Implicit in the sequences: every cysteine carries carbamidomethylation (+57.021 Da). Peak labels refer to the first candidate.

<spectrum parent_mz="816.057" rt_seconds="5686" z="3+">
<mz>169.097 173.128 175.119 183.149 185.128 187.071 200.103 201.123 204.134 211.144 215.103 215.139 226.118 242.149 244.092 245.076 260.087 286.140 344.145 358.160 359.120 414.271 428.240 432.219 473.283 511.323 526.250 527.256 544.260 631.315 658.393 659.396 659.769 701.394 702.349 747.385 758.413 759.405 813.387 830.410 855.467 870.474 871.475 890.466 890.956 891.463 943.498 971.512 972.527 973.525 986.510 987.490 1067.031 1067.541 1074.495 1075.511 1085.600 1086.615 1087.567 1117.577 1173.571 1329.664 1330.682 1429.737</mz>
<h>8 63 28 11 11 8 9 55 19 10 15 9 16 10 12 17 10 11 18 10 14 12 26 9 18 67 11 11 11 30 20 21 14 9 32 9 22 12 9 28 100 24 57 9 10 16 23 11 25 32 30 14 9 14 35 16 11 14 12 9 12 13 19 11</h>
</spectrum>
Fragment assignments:
175.119	y1
242.149	internal AIG
286.140	internal IGD
428.240	y8(2+)
473.283	y4
701.394	y6
758.413	y7
855.467	y8
986.510	y9
987.490	b10
1087.567	y10
Interpretation: AAIGDPDSIFNEETMPGLDANLR (0.90)
Elemental formula: C104H164N28O38S; Intensity explained: 22%; Cleavages seen: 8 of 22; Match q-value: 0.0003; Observed mass: 2445.149 Da; Residues the ladder does not order: A1-F10, N11-E13, L18-D19, A20-L22

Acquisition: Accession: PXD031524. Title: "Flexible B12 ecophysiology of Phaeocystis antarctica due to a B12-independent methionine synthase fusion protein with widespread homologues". This sample is of Phaeocystis antarctica origin. Proteins were proteolysed with trypsin. What were the spectra measured on? Q Exactive.